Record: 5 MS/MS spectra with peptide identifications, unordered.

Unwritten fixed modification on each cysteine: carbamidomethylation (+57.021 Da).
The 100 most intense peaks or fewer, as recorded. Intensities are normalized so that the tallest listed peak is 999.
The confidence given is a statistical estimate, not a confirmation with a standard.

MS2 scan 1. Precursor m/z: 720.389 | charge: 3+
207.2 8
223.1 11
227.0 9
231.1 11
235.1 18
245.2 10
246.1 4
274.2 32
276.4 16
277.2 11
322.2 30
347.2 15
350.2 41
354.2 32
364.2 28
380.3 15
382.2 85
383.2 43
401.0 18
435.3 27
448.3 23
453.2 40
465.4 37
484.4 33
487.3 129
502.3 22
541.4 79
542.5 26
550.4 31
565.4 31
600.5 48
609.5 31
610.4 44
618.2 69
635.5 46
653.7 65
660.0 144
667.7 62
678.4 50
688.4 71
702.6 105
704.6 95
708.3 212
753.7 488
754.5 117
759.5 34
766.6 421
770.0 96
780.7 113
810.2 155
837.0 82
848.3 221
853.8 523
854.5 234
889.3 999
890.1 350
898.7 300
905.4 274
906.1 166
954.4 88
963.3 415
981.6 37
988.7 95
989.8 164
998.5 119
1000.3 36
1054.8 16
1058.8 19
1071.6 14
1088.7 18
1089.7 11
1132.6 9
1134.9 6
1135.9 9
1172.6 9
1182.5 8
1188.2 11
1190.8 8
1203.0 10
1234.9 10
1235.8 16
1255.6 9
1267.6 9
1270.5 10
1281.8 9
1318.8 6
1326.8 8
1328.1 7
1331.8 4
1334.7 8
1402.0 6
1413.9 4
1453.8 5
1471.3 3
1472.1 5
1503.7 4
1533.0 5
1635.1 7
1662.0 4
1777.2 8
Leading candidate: MINKDIYQALQQLIPNEK (90%)
Cleavages seen: 2 of 17; Protein's organism: Staphylococcus aureus
Fragment assignments:
y4 or b4 487.3
y5 600.5
b11++ 660.0
b13++ 780.7
y14++ or b14++ 837.0
b8-H2O 988.7
b17-NH3++ or b17-H2O++ 998.5

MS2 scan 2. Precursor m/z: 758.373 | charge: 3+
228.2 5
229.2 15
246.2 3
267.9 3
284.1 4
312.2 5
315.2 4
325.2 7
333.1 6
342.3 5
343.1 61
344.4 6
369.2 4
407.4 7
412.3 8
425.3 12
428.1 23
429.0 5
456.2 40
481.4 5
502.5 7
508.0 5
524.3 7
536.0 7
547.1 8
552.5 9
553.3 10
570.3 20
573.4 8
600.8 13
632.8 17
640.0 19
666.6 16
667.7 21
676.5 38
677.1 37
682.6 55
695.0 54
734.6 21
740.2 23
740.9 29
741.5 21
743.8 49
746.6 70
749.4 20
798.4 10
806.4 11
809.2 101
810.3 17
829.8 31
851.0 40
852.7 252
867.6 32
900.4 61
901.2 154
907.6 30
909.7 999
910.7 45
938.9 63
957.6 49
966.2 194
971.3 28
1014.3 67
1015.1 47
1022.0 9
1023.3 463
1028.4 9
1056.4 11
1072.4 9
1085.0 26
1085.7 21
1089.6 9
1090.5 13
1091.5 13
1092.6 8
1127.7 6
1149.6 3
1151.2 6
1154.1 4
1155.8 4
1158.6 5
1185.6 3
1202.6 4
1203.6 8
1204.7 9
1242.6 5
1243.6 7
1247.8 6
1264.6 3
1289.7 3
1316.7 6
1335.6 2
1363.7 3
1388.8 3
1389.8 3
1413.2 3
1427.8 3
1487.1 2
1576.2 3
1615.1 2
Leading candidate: DININSIDGGFSLEDLTHQGK (90%)
Cleavages seen: 5 of 20
Fragment assignments:
b3 343.1
b4 456.2
y19+++ 682.6
y13++ 695.0
y15++ 809.2
y16++ or b16++ 852.7
b8-H2O 867.6
y17-H2O++ 900.4
y17++ 909.7
y18++ 966.2
y19++ 1023.3

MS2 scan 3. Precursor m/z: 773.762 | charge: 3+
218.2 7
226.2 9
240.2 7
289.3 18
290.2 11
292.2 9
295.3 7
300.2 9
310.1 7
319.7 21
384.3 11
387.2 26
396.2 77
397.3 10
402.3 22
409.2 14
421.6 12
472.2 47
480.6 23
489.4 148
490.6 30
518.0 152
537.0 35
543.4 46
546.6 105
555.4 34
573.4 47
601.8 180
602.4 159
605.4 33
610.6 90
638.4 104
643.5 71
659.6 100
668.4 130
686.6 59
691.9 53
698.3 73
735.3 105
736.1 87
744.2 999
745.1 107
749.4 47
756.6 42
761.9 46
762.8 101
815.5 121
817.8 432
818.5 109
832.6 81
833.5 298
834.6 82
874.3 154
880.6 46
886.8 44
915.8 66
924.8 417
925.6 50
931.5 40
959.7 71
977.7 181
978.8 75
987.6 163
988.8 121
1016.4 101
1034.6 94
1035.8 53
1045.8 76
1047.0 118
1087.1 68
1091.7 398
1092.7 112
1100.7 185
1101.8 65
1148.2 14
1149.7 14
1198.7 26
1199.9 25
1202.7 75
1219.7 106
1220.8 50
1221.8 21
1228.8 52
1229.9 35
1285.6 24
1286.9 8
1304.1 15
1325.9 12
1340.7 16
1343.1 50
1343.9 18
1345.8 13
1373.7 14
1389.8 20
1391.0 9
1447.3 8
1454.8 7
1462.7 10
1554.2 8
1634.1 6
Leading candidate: DIDKTIFPGIQGGPLEHVIAAK (99%)
Cleavages seen: 16 of 21; Protein's organism: Staphylococcus aureus
Fragment assignments:
y3 289.3
y6++ 319.7
y4 402.3
b4 472.2
y9++ 489.4
y10++ 518.0
y11++ 546.6
b5-H2O 555.4
b5 573.4
y12++ 610.6
y6 638.4
b12++ 643.5
y19+++ 659.6
b6-H2O 668.4
y15++ 744.2
b7-H2O 815.5
y16++ 817.8
b16-H2O++ 832.6
b7 833.5
b7 isotope 834.6
y17++ 874.3
y8 880.6
y18-H2O++ 915.8
y18++ 924.8
y9 977.7
y9 isotope 978.8
b9 987.6
b19++ 1016.4
y10 1034.6
y10 isotope 1035.8
b21++ 1087.1
y11 1091.7
y11 isotope 1092.7
b10 1100.7
b10 isotope 1101.8
y12-NH3 1202.7
y12 1219.7
y12 isotope 1220.8
b11 1228.8
b11 isotope 1229.9
y14 1389.8
y14 isotope 1391.0

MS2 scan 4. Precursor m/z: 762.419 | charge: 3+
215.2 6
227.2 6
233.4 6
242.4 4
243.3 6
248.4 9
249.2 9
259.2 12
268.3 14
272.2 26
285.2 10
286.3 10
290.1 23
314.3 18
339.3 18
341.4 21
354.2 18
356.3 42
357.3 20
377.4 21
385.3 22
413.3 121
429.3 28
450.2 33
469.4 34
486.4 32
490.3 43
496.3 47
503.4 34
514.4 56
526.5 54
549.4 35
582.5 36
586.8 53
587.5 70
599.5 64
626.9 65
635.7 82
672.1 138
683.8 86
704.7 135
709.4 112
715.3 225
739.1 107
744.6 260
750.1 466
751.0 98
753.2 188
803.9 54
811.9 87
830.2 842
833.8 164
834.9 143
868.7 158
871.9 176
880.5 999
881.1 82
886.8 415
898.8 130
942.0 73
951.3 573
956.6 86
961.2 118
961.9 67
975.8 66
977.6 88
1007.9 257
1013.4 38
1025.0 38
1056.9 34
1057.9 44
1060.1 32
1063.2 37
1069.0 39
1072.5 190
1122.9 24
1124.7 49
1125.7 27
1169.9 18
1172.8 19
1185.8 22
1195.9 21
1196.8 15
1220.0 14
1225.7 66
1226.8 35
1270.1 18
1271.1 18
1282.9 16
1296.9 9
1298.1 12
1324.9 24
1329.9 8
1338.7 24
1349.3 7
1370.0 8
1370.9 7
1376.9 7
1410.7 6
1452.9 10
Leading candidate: AAELELPLTKEEKETLIAMR (99%)
Cleavages seen: 12 of 19
Fragment assignments:
b3 272.2
y3 377.4
b4 385.3
y4 490.3
b5 514.4
y6 704.7
y18-H2O+++ 709.4
y18+++ 715.3
y19+++ 739.1
y14++ 830.2
y7 833.8
y15++ 886.8
b16++ 898.8
y16++ 951.3
y8 961.9
y17++ 1007.9
y18++ 1072.5
b11 1195.9
b11 isotope 1196.8
b12 1324.9

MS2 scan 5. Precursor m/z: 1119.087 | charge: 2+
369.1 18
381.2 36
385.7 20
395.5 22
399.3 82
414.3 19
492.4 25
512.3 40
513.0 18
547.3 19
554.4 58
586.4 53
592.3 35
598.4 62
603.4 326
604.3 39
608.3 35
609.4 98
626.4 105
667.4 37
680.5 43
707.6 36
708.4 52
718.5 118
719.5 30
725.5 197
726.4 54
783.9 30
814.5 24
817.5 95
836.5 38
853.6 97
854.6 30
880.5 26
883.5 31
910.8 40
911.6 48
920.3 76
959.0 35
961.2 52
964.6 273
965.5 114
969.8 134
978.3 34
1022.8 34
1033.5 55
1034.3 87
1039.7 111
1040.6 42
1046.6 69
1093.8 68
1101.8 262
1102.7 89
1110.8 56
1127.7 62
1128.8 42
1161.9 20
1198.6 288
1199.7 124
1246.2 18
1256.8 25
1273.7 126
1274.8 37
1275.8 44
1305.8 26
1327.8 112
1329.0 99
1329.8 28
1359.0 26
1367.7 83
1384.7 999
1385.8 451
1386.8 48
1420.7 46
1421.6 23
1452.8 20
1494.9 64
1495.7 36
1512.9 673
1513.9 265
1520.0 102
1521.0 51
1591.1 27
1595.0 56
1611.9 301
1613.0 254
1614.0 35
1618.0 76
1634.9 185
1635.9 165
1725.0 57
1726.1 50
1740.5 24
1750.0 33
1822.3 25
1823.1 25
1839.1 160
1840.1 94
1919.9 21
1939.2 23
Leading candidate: GNKVNIVKGEAYFVDNNSLR (99%)
Cleavages seen: 13 of 19
Fragment assignments:
b4-H2O 381.2
b4 399.3
y5-NH3 586.4
a6 598.4
y5 603.4
y5 isotope 604.3
b6-NH3 609.4
b6 626.4
b7-H2O 707.6
b7-NH3 708.4
y6 718.5
y6 isotope 719.5
b7 725.5
b7 isotope 726.4
y7 817.5
b8-NH3 836.5
b8 853.6
b8 isotope 854.6
b9 910.8
y8 964.6
y8 isotope 965.5
y17++ 969.8
b10-NH3 1022.8
b10 1039.7
b10 isotope 1040.6
b11-NH3 1093.8
y9 1127.7
y9 isotope 1128.8
y10 1198.6
y10 isotope 1199.7
b12-NH3 1256.8
b12 1273.7
b12 isotope 1274.8
y11 1327.8
y12-NH3 1367.7
y12 1384.7
y12 isotope 1385.8
b13 1420.7
b13 isotope 1421.6
y13-H2O 1494.9
y13 1512.9
y13 isotope 1513.9
b14 1520.0
b14 isotope 1521.0
y14 1611.9
y14 isotope 1613.0
b15-NH3 1618.0
b15 1634.9
b15 isotope 1635.9
y15 1725.0
y15 isotope 1726.1
y16 1839.1
y16 isotope 1840.1

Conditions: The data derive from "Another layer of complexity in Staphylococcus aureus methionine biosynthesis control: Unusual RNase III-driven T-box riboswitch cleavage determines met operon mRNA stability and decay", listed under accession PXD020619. Sampled organism(s): Staphylococcus aureus subsp. aureus str. Newman. Enzyme: trypsin. Fragment m/z values are accurate only to about 0.5.